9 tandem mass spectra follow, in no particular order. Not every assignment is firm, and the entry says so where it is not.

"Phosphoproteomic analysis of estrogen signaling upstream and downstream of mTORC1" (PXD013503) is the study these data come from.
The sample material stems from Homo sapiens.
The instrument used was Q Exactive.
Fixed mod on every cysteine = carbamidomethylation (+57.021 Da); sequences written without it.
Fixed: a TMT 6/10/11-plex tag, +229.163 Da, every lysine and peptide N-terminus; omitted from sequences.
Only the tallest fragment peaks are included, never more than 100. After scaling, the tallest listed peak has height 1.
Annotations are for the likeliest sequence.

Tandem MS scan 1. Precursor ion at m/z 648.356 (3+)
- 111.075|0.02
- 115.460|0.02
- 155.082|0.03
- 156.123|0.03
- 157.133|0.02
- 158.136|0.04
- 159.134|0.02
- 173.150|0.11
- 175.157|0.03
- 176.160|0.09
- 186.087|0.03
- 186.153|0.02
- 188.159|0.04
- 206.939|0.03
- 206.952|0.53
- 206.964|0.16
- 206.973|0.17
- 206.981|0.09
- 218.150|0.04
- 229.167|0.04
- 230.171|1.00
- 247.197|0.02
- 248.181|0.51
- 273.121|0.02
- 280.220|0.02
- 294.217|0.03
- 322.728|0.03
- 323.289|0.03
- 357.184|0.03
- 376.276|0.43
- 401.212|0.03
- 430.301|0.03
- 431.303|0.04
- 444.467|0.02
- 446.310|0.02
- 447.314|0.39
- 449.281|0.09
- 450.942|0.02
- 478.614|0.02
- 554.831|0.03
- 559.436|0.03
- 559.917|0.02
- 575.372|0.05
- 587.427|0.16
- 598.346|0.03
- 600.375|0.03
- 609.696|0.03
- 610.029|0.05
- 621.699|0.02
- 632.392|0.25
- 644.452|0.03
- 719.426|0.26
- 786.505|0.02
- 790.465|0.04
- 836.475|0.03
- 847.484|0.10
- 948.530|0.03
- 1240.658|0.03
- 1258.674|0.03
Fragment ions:
230.171: cleaved tag
273.121: internal SGQ
294.217: b1^2
322.728: b2^2
376.276: y1
447.314: y2
449.281: b5-98^2
559.436: a1
575.372: y3
587.427: b1
632.392: y4
644.452: b2
719.426: y5
790.465: y6
847.484: y7
948.530: y8
1258.674: y12-98
Leading candidate: KGPSS(ph)TGASGQAK (confidence 0.55) / KGPS(ph)STGASGQAK (confidence 0.45)

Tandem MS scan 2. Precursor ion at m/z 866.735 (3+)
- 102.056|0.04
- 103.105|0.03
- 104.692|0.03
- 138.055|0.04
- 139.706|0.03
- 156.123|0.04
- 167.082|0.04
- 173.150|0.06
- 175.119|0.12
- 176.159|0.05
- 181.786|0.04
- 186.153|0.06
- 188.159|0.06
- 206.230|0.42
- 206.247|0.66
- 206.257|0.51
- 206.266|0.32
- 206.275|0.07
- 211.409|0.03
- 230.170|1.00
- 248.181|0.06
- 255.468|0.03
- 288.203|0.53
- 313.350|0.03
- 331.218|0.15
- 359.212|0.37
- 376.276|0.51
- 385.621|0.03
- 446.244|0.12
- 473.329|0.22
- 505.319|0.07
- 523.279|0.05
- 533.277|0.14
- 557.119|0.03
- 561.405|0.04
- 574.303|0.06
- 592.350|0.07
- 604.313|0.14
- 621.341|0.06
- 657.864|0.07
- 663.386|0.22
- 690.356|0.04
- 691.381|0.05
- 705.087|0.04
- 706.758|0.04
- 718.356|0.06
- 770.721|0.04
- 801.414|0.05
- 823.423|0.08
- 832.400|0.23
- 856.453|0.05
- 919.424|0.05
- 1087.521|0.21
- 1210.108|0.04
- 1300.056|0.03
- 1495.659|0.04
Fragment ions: nothing assigned
Leading candidate: unknown

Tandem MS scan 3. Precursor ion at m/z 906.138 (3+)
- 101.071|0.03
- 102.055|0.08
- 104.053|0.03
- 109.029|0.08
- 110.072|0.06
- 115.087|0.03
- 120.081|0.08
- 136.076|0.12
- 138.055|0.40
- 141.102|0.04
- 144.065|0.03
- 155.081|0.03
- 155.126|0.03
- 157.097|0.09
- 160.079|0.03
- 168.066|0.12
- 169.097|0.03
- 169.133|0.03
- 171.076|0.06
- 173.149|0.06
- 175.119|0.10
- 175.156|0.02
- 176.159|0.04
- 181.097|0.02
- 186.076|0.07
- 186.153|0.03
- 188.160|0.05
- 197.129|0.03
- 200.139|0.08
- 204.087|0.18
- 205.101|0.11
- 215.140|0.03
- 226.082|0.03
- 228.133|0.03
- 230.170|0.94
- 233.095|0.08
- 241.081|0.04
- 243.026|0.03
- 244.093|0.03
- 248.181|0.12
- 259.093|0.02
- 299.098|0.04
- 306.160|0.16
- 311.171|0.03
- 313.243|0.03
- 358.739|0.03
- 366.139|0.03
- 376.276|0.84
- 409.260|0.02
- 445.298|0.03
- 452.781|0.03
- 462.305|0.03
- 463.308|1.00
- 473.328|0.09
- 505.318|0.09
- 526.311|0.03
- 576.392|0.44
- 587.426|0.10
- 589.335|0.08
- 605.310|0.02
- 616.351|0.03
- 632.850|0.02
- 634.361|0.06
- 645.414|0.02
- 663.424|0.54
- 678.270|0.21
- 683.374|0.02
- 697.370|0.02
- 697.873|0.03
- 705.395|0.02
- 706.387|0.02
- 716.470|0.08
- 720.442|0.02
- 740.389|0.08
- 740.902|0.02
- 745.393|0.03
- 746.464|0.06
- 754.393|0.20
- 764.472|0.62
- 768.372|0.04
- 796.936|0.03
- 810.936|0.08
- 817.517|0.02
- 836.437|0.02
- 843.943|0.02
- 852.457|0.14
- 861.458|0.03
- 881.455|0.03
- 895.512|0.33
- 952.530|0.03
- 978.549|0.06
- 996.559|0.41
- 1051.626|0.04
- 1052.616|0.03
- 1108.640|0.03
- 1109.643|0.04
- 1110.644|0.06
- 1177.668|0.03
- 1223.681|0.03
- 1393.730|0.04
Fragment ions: nothing assigned
Leading candidate: unknown

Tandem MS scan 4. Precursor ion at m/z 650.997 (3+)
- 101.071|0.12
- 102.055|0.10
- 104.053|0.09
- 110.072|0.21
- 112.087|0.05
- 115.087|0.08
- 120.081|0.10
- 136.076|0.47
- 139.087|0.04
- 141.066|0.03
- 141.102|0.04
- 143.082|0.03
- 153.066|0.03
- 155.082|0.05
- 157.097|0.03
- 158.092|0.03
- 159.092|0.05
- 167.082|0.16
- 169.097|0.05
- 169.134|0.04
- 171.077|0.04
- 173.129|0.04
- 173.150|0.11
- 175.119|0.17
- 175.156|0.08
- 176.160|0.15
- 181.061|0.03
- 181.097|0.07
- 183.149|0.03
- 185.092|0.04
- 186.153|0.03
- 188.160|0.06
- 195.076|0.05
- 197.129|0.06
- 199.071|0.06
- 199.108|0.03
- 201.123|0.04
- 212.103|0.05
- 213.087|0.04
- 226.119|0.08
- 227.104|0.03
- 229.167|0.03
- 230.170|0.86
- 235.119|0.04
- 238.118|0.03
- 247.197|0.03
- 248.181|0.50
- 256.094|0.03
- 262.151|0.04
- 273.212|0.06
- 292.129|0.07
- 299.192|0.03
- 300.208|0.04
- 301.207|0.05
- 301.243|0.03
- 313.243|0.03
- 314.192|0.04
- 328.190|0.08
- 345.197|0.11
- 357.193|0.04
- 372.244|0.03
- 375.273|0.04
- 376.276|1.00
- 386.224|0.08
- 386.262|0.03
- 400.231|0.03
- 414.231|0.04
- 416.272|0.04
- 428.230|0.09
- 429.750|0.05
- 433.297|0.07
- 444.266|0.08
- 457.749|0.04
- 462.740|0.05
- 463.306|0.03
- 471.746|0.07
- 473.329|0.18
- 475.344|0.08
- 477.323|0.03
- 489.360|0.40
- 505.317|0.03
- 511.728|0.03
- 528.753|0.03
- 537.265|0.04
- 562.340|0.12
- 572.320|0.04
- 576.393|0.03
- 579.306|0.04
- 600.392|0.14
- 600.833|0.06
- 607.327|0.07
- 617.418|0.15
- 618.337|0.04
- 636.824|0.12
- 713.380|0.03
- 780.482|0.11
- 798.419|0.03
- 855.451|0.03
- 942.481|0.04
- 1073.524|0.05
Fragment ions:
101.071: Q immonium
102.055: E immonium
104.053: M immonium
112.087: R-17 immonium
136.076: Y immonium
230.170: cleaved tag
328.190: b4-98^2
357.193: internal RAE
376.276: y1
428.230: b6-98^2
471.746: b7-98^2
489.360: y2
511.728: b7-18^2
537.265: b8-98^2
600.392: y3-17
617.418: y3
618.337: precursor-98^3
780.482: y4
855.451: b6-98
942.481: b7-98
1073.524: b8-98
Leading candidate: S(ph)RAEAESMYQIK (confidence 0.95)

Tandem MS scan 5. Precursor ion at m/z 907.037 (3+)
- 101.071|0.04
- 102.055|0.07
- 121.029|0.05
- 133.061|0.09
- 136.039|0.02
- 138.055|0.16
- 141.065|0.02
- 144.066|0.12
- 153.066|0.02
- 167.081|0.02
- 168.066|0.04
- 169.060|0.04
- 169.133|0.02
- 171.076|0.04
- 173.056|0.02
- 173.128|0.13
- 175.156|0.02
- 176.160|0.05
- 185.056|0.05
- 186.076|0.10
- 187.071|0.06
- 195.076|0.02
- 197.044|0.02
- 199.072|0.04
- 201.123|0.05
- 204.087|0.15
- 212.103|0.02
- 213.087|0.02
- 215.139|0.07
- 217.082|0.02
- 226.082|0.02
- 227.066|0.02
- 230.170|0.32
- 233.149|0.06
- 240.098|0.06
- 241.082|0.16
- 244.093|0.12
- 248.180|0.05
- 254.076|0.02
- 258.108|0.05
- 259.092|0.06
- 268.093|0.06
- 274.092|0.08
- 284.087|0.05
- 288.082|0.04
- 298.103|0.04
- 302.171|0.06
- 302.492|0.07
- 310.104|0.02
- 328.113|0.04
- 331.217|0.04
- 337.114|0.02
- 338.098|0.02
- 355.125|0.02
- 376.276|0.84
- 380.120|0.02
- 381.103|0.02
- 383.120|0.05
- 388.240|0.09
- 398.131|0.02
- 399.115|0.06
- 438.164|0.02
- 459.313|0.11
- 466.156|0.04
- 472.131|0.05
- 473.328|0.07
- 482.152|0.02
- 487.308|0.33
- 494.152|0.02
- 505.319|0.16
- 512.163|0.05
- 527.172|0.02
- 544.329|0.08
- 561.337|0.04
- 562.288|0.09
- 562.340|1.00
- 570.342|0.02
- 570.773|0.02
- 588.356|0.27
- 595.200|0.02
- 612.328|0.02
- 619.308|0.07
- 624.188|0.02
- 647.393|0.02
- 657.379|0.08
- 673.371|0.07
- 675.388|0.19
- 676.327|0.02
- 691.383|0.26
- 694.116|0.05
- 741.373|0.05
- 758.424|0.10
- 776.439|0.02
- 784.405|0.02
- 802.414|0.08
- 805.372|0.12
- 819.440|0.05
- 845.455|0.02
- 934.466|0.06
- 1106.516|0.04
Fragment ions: nothing assigned
Leading candidate: none found

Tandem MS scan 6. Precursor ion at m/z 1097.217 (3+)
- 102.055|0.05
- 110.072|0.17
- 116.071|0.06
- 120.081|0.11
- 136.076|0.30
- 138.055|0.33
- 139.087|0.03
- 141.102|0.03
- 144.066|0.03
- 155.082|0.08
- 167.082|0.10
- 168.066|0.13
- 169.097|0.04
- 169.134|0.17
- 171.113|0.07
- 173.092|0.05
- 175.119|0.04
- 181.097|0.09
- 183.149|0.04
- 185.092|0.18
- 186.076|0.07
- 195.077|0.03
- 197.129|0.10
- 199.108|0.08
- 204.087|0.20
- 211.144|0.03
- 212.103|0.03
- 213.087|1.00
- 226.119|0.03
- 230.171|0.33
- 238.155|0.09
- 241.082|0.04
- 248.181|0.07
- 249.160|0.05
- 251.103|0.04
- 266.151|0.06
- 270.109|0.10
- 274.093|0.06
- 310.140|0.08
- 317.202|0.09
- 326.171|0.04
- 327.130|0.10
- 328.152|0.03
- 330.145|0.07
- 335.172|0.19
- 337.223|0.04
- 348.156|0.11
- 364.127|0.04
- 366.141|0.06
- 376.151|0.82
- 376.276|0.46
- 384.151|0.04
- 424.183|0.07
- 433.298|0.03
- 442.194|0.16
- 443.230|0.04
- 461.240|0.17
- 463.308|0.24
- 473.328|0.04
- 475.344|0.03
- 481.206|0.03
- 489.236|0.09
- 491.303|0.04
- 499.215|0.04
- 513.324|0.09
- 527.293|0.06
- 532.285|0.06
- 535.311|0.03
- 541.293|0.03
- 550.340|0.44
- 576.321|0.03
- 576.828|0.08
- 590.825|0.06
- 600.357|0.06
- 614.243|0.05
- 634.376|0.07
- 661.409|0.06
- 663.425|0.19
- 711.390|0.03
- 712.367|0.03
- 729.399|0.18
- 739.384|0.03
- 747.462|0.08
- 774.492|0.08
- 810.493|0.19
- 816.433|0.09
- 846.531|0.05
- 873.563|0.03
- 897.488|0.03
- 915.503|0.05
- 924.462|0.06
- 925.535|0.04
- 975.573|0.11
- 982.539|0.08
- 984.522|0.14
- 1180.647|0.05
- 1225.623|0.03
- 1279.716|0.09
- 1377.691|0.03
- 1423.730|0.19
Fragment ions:
102.055: E immonium
120.081: F immonium
136.076: Y immonium
230.171: cleaved tag
310.140: internal PTE-18
317.202: b1
328.152: internal PTE
364.127: internal VS(ph)P
376.151: internal PDY
376.276: y1
442.194: internal PTEN
463.308: y2
489.236: internal PDYL
499.215: internal PTENG
513.324: b3
550.340: y3
600.357: b4
614.243: internal PTENGD
663.425: y4
711.390: b5-18
712.367: y11^2
729.399: b5
810.493: y5
816.433: b6
897.488: b7-18
915.503: b7
982.539: y7
984.522: b8-98
1180.647: b10-98
1225.623: y9
1279.716: b11-98
1377.691: b11
1423.730: y11
Leading candidate: SPVSESVS(ph)PVVPDYLPTENGDFLSSK as its M+1 isotope (confidence 0.99)

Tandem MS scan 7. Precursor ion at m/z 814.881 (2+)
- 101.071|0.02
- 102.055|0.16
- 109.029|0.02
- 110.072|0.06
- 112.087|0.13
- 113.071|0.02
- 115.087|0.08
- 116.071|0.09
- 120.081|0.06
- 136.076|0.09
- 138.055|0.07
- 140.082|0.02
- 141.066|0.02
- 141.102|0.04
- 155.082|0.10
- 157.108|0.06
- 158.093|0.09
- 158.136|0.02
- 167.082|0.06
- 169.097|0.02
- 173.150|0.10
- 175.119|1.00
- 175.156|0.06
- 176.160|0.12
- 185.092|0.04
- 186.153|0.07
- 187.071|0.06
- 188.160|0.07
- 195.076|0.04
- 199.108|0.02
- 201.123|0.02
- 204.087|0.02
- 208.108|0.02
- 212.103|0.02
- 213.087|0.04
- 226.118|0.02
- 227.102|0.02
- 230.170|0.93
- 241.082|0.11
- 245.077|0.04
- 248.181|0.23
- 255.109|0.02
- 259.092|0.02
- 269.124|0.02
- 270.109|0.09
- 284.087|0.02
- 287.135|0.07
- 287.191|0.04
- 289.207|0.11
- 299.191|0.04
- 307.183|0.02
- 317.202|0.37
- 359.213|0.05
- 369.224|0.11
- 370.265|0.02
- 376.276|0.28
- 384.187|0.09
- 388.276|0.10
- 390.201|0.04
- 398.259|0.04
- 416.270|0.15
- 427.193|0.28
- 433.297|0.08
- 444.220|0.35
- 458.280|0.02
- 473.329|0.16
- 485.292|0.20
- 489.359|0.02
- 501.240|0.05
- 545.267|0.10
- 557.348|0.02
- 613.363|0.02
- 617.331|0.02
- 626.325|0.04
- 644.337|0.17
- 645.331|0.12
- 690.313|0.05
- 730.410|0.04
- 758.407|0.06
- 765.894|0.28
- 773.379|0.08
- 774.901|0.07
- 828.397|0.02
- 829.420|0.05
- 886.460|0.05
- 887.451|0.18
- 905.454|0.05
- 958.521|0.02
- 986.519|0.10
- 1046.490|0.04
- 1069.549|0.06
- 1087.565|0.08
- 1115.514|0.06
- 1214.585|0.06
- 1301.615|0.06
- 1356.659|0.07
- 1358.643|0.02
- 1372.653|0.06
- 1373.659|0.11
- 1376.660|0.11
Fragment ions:
102.055: E immonium
112.087: R-17 immonium
155.082: internal PG
157.108: y1-18
158.093: y1-17
175.119: y1
199.108: internal TP
201.123: internal VT
230.170: cleaved tag
270.109: internal PGD
289.207: a1
317.202: b1
388.276: a2
398.259: b2-18
416.270: b2
427.193: y4-17
444.220: y4
485.292: b3-98
545.267: y5
626.325: y6-18
644.337: y6
645.331: y6 iso1
758.407: b5-98
765.894: precursor-98^2
773.379: y7
886.460: y8
887.451: b6-98
986.519: b7-98
1046.490: y9
1087.565: b8-98
1115.514: y10-98
1214.585: y11-98
1356.659: b11-98
Leading candidate: SVS(ph)CIEVTPGDR (confidence 0.99)

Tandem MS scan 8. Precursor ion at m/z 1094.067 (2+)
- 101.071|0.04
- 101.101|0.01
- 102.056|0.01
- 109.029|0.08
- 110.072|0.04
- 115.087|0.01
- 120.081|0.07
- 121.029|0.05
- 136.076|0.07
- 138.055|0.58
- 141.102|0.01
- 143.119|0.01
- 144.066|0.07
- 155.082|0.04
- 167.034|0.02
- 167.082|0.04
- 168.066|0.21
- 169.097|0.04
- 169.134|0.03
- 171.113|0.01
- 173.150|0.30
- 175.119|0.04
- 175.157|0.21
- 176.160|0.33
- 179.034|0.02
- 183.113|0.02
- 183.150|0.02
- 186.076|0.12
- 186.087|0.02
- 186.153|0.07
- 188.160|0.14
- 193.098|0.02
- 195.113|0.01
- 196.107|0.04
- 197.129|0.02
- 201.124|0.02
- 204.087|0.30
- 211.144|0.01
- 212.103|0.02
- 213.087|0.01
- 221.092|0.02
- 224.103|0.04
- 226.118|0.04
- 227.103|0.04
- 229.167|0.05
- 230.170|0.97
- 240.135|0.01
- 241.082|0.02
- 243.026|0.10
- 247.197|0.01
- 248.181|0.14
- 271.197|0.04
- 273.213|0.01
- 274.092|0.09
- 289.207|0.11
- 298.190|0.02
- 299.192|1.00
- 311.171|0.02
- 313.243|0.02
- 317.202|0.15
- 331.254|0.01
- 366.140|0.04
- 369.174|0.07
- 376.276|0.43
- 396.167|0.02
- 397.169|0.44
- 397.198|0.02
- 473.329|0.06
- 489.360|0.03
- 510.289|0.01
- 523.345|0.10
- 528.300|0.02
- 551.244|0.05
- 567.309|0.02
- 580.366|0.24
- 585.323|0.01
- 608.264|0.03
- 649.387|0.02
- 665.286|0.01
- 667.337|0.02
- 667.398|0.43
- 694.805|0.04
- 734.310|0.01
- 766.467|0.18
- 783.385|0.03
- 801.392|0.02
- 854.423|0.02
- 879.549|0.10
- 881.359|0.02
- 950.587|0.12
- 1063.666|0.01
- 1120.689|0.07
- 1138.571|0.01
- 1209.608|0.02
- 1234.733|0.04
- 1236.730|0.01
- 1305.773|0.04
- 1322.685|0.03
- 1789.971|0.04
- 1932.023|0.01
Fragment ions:
102.056: E immonium
120.081: F immonium
212.103: internal PGG
230.170: cleaved tag
369.174: a1
376.276: y1
397.169: b1
510.289: b4-98
523.345: y2
551.244: b3
567.309: b5-98
580.366: y3
608.264: b4
649.387: y4-18
665.286: b5
667.398: y4
734.310: b6-18
766.467: y5
783.385: b7-98
854.423: b8-98
879.549: y6
881.359: b7
950.587: y7
1063.666: y8
1120.689: y9
1138.571: b11-98
1209.608: b12-98
1234.733: y10
1305.773: y11
1322.685: b13-98
1789.971: y17
Leading candidate: S(ph)PGGGSEANGLALVSGFK as its M+1 isotope (confidence 0.99)

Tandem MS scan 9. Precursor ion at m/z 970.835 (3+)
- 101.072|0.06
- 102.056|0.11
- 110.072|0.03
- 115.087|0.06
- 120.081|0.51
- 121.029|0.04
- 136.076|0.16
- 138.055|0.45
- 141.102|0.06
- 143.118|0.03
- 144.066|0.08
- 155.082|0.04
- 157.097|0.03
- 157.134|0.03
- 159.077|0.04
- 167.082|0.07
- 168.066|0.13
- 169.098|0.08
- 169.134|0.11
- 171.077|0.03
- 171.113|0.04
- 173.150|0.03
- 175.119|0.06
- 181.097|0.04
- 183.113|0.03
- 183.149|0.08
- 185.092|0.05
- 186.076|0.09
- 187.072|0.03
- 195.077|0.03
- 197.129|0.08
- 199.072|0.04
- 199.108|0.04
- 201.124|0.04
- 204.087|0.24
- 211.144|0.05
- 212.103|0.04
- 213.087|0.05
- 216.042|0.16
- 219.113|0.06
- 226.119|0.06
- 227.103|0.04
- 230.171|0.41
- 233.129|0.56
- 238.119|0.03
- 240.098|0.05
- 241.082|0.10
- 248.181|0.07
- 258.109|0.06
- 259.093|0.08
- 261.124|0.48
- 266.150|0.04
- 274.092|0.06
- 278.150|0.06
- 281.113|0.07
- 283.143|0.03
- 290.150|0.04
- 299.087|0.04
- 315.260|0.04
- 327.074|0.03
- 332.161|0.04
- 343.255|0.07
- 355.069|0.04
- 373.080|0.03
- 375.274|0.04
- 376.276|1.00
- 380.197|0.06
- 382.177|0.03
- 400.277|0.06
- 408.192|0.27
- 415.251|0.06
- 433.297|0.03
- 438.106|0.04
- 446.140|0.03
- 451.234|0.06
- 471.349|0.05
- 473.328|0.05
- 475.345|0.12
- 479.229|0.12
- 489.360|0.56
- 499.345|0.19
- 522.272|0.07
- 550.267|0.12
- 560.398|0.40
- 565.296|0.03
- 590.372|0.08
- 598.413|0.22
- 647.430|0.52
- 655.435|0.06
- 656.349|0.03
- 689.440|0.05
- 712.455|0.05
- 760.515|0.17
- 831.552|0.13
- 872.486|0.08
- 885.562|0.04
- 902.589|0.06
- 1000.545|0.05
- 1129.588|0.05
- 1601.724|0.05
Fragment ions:
101.072: Q immonium
102.056: E immonium
120.081: F immonium
136.076: Y immonium
141.102: internal AP-28
157.097: internal GV
159.077: internal TG
169.098: internal AP
183.113: internal IS-18
201.124: internal IS
216.042: Y(ph) immonium
219.113: internal FA
226.119: internal GAP
230.171: cleaved tag
233.129: internal PY-28
240.098: internal QE-18
258.109: internal QE
261.124: internal PY
290.150: internal FAA
315.260: a1
332.161: internal APY
343.255: b1
355.069: internal EY(ph)-18
373.080: internal EY(ph)
376.276: y1
382.177: internal YFA
400.277: b2
408.192: internal PYF
471.349: a3
479.229: internal APYF
489.360: y2
499.345: b3
550.267: internal PYFAA
560.398: y3
598.413: b4
647.430: y4
655.435: b5
712.455: b6
760.515: y5
831.552: y6
872.486: b7
885.562: y7-17
902.589: y7
1000.545: b8
1129.588: b9
1601.724: b13
Leading candidate: IGVVGGCQEY(ph)TGAPYFAAISALK (confidence 0.50) / IGVVGGCQEYT(ph)GAPYFAAISALK (confidence 0.40) / IGVVGGCQEYTGAPY(ph)FAAISALK (confidence 0.10)